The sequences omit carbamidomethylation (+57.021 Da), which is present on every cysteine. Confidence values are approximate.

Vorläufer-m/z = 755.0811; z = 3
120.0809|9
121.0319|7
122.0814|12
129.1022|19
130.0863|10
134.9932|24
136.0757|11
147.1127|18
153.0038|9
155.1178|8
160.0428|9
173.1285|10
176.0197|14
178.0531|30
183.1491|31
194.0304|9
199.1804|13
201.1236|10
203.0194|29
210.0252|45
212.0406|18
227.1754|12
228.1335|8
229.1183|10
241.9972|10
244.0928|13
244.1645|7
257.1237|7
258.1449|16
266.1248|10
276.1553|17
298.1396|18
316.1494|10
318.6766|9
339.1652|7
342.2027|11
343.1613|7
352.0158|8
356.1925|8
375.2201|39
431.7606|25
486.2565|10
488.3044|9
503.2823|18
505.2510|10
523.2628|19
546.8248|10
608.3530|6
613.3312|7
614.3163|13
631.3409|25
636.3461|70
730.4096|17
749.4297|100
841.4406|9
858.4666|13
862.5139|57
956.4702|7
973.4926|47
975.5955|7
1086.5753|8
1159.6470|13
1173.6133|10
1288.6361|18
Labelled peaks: b(7) at 749.4297 | b(6) at 636.3461 | b(8) at 862.5139 | y(8) at 973.4926 | y(3) at 375.2201 | b(8)++ at 431.7606 | y(5) at 631.3409 | b(5) at 523.2628 | y(1)-H2O at 129.1022 | int(IDS-H2O) at 298.1396 | y(1) at 147.1127 | y(4) at 503.2823 | y(11) at 1288.6361 | y(6) at 730.4096 | y(2) at 276.1553 | y(2)-H2O at 258.1449 | b(11)-H2O at 1159.6470 | y(7) at 858.4666 | y(5)-NH3 at 614.3163 | int(DQ) at 244.0928 | int(II-CO) at 199.1804 | int(II) at 227.1754 | int(IID) at 342.2027 | b(2) at 266.1248 | y(10) at 1173.6133 | int(IDS) at 316.1494 | int(SI-CO) at 173.1285 | y(4)-NH3 at 486.2565 | int(ID) at 229.1183 | int(SI) at 201.1236 | y(1)-NH3 at 130.0863 | b(5)-H2O at 505.2510 | y(7)-NH3 at 841.4406 | b(9)++ at 488.3044 | b(6)++ at 318.6766 | int(QVQ) at 356.1925 | int(QV) at 228.1335 | y(9) at 1086.5753 | int(DQV) at 343.1613 | int(QQ) at 257.1237 | y(8)-NH3 at 956.4702 | b(9) at 975.5955 | y(5)-H2O at 613.3312 | a(6) at 608.3530
Matches:
1) HQGSIIIIIDSIDQVQQVEK (very high, 99%)
Molecular formula: C99H167N27O33
Matched intensity: 72%
Bonds covered: 16 of 19
Protein: Nephrocystin-3 (Nphp3, Q7TNH6)
Location: 610-629
Neutral mass: 2262.221 Da
Order not fixed by the main ion series: H1-Q2, G3-I5

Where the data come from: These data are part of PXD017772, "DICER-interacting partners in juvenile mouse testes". The material is from Mus musculus. Conditions of this sample: material: testis lysate; time: 17-18 days postpartum; treatment: anti-DICER immunoprecipitation; extract: immunoprecipitate, on-bead trypsin digest. Proteins were subjected to digestion with trypsin. Instrument: Q Exactive HF-X; fragmentation: HCD.